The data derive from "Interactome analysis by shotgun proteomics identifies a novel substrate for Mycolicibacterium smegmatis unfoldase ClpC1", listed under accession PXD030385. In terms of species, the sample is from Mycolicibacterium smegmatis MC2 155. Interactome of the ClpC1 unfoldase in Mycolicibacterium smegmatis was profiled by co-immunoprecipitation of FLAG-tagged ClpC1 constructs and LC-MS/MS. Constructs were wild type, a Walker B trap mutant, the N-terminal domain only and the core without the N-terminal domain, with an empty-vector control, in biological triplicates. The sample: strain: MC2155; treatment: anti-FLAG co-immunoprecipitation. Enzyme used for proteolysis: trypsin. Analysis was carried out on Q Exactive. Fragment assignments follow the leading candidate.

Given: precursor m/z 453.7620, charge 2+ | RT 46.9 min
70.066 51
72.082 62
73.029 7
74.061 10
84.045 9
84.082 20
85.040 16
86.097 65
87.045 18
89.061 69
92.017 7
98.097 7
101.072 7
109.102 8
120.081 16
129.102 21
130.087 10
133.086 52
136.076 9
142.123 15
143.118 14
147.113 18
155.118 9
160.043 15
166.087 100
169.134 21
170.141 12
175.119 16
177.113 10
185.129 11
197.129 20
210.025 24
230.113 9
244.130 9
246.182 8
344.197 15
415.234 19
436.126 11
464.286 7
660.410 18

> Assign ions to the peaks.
[(147.113, "y1"), (246.182, "y2"), (464.286, "y4"), (660.410, "y6"), (129.102, "y1-H2O"), (130.087, "y1-NH3"), (344.197, "PVF internal"), (415.234, "PVFA internal"), (70.066, "imm(P)"), (72.082, "imm(V)"), (84.082, "imm(K-NH3)"), (120.081, "imm(F)")]

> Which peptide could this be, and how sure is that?
VM[Oxidation]PVFAVK
Conf.: very high, 99%
Could also be: none in contention

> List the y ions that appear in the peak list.
y1, y2, y4 and y6.

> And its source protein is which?
Cytochrome bc1 complex cytochrome b subunit (MSMEG_4263, A0R052), residues 253 to 260.

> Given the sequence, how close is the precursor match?
The error is +5.5 ppm relative to the theoretical m/z of 453.7595.

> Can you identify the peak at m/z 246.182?
Peak m/z 246.182 -> y2: the last 2 residues (VK), charge 1+.